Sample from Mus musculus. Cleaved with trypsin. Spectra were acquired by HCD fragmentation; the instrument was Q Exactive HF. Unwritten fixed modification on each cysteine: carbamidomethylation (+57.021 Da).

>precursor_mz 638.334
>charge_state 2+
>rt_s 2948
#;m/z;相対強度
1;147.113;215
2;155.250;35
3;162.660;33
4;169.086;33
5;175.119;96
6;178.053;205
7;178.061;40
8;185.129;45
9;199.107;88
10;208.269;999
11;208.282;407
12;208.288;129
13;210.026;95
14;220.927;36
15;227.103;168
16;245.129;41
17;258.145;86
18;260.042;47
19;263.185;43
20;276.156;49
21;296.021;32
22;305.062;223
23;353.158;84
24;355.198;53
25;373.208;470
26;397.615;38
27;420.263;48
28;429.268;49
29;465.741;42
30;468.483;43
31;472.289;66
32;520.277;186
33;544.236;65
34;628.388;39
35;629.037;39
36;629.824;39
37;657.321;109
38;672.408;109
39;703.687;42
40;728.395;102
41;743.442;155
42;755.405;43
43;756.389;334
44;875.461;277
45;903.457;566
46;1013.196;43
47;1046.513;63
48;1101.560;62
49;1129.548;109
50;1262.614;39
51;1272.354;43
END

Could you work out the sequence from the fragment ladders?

A neutral mass of 1274.653 Da follows from the precursor at m/z 638.334 with charge 2+.

y series, C-terminal end first, starting from the mass of water plus a proton (19.018):
y1 147.113: +128.095 = K
y2 276.156: +129.043 = E
y3 373.208: +97.052 = P
y4 520.277: +147.069 = F
Subtract the last y ion from the whole peptide (MH+): 755.38 = residues left unassigned

Beginning at a proton (1.007), read the b ions from the N-terminus:
b(n) 544.236: +543.229 = residues left unassigned
b(n) 657.321: +113.085 = L/I
b(n) 756.389: +99.068 = V
b(n) 903.457: +147.068 = F
b(n) 1129.548: +226.091 = a mass that would fit E + P
Interval from the last b ion to the full peptide (MH+ less H2O): 128.10 = K

So far the sequence reads (543.229 Da)LVFPEK, with masses in place of the unread parts. Leu and Ile weigh the same, so both are written L.

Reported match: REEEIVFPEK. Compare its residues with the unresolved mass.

REEE weighs 543.229, for the gap of 543.229.
The peptide's calculated mass is 1274.651 Da.

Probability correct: 0.99
Interpreted peaks:
- b7+, 903.457
- y3+, 373.208
- b6+, 756.389
- a7+, 875.461
- y1+, 147.113
- y4+, 520.277
- b9+, 1129.548
- b5+, 657.321
- a6+, 728.395
- y2-H2O+, 258.145
- b4+, 544.236
- a9+, 1101.560
- y3-H2O+, 355.198
- y2+, 276.156
- p-NH3++, 629.824